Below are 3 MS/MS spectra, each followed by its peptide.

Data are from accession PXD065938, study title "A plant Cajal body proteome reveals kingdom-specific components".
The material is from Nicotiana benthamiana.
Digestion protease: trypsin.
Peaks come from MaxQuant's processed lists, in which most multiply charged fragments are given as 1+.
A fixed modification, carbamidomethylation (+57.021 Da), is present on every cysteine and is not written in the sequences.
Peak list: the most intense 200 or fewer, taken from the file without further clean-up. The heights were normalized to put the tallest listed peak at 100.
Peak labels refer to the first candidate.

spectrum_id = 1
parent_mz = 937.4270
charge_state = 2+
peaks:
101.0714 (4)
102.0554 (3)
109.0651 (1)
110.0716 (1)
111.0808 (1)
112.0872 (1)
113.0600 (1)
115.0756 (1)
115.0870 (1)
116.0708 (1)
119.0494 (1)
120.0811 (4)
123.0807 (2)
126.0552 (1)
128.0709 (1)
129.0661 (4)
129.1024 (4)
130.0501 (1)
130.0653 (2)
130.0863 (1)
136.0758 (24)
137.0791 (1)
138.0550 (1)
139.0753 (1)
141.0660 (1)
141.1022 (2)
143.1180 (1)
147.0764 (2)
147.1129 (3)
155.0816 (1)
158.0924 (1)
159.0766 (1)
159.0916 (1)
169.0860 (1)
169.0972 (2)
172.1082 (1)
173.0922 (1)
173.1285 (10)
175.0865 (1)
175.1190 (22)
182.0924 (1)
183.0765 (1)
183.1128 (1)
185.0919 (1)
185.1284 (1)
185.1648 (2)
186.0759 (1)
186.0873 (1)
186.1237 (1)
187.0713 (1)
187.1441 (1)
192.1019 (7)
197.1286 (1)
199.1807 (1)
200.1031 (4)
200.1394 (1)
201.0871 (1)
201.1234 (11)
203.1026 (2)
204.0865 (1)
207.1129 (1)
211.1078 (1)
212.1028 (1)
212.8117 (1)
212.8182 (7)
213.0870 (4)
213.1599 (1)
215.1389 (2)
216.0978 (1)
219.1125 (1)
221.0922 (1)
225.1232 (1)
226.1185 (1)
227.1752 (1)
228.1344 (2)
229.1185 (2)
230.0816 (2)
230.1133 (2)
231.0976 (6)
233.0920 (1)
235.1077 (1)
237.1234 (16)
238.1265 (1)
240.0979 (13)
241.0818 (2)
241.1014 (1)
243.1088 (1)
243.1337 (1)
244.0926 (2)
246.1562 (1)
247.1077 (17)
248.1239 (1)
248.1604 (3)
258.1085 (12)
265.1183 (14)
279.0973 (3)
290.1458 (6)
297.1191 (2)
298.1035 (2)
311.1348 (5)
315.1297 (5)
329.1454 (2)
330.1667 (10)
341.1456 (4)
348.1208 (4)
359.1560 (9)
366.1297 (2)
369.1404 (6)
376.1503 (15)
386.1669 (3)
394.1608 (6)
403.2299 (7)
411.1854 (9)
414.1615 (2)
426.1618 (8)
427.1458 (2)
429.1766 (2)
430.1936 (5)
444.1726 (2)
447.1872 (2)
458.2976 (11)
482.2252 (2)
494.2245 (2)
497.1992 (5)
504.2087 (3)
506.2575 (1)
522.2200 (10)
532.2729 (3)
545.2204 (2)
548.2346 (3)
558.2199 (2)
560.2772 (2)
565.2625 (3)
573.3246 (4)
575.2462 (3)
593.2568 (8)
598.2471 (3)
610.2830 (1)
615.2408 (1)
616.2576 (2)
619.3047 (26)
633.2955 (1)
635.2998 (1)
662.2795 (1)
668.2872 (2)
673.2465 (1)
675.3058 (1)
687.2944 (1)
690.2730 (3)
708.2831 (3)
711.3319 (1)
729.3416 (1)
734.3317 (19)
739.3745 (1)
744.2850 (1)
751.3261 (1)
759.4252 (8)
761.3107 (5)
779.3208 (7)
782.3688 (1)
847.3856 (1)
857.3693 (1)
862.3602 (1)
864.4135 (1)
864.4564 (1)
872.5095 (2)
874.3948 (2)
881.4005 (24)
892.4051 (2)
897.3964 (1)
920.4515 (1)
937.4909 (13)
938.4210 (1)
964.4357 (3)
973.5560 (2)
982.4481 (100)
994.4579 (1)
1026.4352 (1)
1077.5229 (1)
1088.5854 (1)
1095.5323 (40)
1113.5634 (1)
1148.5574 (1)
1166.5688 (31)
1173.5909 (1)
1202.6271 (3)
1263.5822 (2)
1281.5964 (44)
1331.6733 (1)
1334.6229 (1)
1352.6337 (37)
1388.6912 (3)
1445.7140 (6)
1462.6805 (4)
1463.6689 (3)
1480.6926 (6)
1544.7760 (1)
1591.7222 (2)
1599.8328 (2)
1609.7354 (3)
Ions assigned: 982.4481 is y8 | 1281.5964 is y11 | 1095.5323 is y9 | 1352.6337 is y12 | 1166.5688 is y10 | 619.3047 is y5 | 136.0758 is imm. Y | 881.4005 is y7 | 175.1190 is y1 | 734.3317 is y6 | 247.1077 is b2-H2O | 237.1234 is a2 | 376.1503 is b3-H2O | 265.1183 is b2 | 240.0979 is EQ-H2O internal | 258.1085 is EQ internal | 201.1234 is ID-CO internal | 522.2200 is b4 | 330.1667 is SEI internal | 359.1560 is TEQ internal | 593.2568 is b5 | 403.2299 is y3 | 779.3208 is b7 | 290.1458 is y2 | 1480.6926 is y13 | 394.1608 is b3 | 231.0976 is TE internal | 311.1348 is EQA-H2O internal | 315.1297 is QAD internal | 761.3107 is b7-H2O | 430.1936 is TEQA internal | 101.0714 is imm. Q | 341.1456 is TEQ-H2O internal | 120.0811 is imm. F | 200.1031 is QA internal | 213.0870 is TE-H2O internal | 1462.6805 is y13-H2O | 575.2462 is b5-H2O | 964.4357 is y8-H2O | 708.2831 is b6 | 1609.7354 is y14 | 565.2625 is a5 | 690.2730 is b6-H2O | 504.2087 is b4-H2O | 102.0554 is imm. E | 386.1669 is QADA internal | 532.2729 is y4 | 203.1026 is TE-CO internal | 230.1133 is EQ-CO internal | 329.1454 is EQA internal | 444.1726 is EQAD internal | 874.3948 is b8-H2O | 1263.5822 is y11-H2O | 229.1185 is ID internal | 892.4051 is b8 | 1591.7222 is y14-H2O | 494.2245 is a4 | 215.1389 is IT internal | 1334.6229 is y12-H2O | 243.1337 is EI internal | 187.0713 is AD internal | 185.1284 is AI internal | 751.3261 is a7 | 137.0791 is imm. Y iso1 | 1148.5574 is y10-H2O | 197.1286 is IT-H2O internal | 172.1082 is QA-CO internal | 847.3856 is y15-NH3^2 | 238.1265 is a2 iso1 | 1077.5229 is y9-H2O | 159.0766 is AD-CO internal | 158.0924 is y1-NH3 | 225.1232 is EI-H2O internal | 187.1441 is IT-CO internal | 241.1014 is EQ-H2O internal iso1 | 864.4135 is a8 | 112.0872 is imm. R-NH3
Interpretation: YTEQADAITFDSEIDR (99%)
Molecular formula: C80H120N20O32
Calculated monoisotopic mass: 1872.8378 Da
Error: +0.9 ppm

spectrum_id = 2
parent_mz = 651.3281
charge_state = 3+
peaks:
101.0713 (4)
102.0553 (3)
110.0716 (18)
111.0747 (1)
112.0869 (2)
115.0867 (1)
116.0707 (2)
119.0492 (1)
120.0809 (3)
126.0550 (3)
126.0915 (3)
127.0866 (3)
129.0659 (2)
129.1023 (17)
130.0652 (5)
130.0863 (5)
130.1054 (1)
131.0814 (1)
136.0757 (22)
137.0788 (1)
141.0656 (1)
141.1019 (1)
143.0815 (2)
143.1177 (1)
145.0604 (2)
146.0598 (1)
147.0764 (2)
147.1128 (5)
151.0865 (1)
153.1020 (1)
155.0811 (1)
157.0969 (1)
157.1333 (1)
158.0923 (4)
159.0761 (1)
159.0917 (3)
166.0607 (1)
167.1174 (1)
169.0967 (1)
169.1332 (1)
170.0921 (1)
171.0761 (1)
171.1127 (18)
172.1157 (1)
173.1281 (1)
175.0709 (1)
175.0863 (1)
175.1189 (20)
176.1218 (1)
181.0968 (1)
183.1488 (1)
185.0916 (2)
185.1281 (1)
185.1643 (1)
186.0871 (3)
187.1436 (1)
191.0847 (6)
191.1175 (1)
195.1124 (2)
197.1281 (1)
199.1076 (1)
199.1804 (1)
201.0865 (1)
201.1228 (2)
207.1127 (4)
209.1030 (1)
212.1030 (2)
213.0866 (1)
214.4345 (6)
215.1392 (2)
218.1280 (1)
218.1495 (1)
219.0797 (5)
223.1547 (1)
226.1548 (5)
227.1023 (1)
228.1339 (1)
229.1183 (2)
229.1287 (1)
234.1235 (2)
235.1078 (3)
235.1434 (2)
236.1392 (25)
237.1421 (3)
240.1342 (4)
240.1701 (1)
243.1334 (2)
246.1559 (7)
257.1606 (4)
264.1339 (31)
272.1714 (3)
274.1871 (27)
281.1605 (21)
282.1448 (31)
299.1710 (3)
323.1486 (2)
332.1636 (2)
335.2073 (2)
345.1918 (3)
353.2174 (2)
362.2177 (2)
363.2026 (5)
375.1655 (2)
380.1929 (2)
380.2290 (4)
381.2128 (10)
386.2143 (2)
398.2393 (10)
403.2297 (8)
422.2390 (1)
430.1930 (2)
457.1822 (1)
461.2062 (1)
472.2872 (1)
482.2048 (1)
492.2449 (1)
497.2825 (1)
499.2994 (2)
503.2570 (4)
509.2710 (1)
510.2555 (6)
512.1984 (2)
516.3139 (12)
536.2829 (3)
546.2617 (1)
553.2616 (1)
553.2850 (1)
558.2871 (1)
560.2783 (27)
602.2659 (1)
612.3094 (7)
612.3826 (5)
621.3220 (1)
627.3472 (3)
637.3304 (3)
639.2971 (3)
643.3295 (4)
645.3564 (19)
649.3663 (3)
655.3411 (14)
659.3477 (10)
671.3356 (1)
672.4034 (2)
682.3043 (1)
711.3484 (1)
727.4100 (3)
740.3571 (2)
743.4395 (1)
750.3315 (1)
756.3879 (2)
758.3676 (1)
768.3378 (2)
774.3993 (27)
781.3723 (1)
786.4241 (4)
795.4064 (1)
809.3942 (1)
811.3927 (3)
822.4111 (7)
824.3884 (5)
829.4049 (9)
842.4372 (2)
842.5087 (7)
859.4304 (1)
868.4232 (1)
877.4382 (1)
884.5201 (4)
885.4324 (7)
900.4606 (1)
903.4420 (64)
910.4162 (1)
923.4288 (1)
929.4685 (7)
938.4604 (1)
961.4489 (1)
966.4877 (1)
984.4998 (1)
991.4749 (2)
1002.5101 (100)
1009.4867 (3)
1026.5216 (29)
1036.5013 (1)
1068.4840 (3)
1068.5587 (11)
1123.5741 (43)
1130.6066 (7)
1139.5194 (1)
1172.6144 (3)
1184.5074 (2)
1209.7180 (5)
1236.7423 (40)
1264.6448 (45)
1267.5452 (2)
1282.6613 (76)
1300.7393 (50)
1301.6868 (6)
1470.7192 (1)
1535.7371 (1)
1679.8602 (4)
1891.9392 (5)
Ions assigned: 1123.5741 is y10 | 1026.5216 is y9 | 175.1189 is y1 | 829.4049 is b9 | 929.4685 is y8 | 612.3826 is y5 | 503.2570 is b11-H2O^2 | 240.1342 is b5-H2O^2 | 158.0923 is y1-NH3 | 727.4100 is y6 | 272.1714 is y2 | 1009.4867 is y9-NH3 | 811.3927 is b9-H2O | 147.0764 is a2 | 842.4372 is y7 | 499.2994 is y4 | 386.2143 is y3 | 740.3571 is b8-H2O | 112.0869 is imm. R-NH3 | 175.0709 is b2 | 553.2850 is y10-H2O^2 | 671.3356 is b7 | 758.3676 is b8 | 176.1218 is y1 iso1 | 1535.7371 is y15-NH3
Interpretation: SSPKPSSSAPPSDDLLNPR (90%)
Molecular formula: C82H134N24O31
Calculated monoisotopic mass: 1950.9647 Da
Error: -1.1 ppm
Protein: TOM1-like protein 2 (A0A1P8SF07)

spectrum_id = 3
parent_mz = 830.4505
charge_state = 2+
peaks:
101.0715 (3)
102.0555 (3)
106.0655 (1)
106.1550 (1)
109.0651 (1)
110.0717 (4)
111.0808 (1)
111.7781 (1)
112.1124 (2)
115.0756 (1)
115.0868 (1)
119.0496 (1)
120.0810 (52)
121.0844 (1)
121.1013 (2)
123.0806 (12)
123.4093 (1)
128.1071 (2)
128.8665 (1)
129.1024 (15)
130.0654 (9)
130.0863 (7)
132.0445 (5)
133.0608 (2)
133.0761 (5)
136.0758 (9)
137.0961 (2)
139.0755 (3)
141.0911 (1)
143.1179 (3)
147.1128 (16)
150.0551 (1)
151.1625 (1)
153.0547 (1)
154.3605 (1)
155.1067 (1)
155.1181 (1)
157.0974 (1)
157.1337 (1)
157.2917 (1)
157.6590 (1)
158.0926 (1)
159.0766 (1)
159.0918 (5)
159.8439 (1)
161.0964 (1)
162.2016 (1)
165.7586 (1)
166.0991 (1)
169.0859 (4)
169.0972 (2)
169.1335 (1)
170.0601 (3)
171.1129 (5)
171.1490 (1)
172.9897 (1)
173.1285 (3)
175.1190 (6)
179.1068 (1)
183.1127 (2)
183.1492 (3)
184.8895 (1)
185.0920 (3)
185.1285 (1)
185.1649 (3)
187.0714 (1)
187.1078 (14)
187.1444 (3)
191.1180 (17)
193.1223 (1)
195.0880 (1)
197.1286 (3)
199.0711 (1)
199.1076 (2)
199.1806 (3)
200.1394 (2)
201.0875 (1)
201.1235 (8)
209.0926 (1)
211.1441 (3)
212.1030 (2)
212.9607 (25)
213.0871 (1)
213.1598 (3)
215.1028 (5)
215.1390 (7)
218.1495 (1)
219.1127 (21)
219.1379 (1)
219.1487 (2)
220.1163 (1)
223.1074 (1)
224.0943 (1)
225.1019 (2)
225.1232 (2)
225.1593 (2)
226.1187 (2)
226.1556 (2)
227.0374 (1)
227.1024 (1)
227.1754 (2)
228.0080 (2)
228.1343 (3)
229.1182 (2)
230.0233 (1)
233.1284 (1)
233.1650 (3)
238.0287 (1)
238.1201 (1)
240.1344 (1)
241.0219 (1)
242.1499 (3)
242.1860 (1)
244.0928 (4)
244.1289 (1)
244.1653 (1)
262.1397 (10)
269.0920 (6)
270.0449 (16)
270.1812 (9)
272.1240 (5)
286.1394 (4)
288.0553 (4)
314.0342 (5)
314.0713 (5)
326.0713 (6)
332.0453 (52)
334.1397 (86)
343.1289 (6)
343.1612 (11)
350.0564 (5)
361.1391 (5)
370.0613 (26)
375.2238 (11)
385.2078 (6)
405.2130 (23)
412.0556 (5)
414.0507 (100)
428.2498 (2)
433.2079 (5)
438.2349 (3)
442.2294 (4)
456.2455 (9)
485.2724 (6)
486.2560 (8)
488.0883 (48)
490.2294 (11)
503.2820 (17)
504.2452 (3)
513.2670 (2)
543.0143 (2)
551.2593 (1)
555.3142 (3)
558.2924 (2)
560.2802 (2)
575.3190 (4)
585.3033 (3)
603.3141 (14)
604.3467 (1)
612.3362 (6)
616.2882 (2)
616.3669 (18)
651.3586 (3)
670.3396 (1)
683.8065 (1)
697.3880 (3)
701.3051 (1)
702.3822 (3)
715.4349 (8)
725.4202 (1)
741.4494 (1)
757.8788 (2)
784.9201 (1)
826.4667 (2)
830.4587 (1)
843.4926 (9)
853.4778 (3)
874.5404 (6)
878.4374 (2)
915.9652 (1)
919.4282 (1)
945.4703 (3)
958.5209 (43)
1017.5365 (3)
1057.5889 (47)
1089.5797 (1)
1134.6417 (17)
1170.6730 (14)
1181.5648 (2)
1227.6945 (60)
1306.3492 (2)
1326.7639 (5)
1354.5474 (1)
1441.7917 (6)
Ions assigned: 334.1397 is b3 | 1227.6945 is y11 | 120.0810 is imm. F | 1057.5889 is y9 | 958.5209 is y8 | 405.2130 is a4 | 219.1127 is b2 | 616.3669 is y5 | 503.2820 is y4 | 191.1180 is a2 | 147.1128 is y1 | 129.1024 is y1-H2O | 187.1078 is DV-CO internal | 1170.6730 is y10 | 603.3141 is b6 | 343.1612 is VDQ internal | 375.2238 is y3 | 490.2294 is b5 | 262.1397 is y2 | 270.1812 is VGL internal | 456.2455 is LVDQ internal | 843.4926 is y7 | 486.2560 is y4-NH3 | 715.4349 is y6 | 201.1235 is LD-CO internal | 130.0863 is y1-NH3 | 1441.7917 is y13 | 485.2724 is y4-H2O | 385.2078 is DVGL internal | 1326.7639 is y12 | 215.1028 is DV internal | 433.2079 is b4 | 171.1129 is GL internal | 272.1240 is DVG internal | 286.1394 is ADV internal | 575.3190 is a6 | 442.2294 is VDQV internal | 244.0928 is DQ internal | 143.1179 is GL-CO internal | 185.1649 is LV-CO internal | 945.4703 is b9 | 101.0715 is imm. Q | 228.1343 is QV internal | 585.3033 is b6-H2O | 702.3822 is b7 | 242.1499 is IQ internal | 213.1598 is LV internal | 826.4667 is y7-NH3 | 229.1182 is LD internal | 200.1394 is QV-CO internal | 244.1289 is y2-H2O | 220.1163 is b2 iso1 | 157.0974 is VG internal | 159.0766 is AD-CO internal | 121.0844 is imm. F iso1 | 187.0714 is AD internal
Interpretation: FADVGLVDQVIQLDK (99%)
Molecular formula: C75H122N18O24
Calculated monoisotopic mass: 1658.8879 Da
Error: -0.9 ppm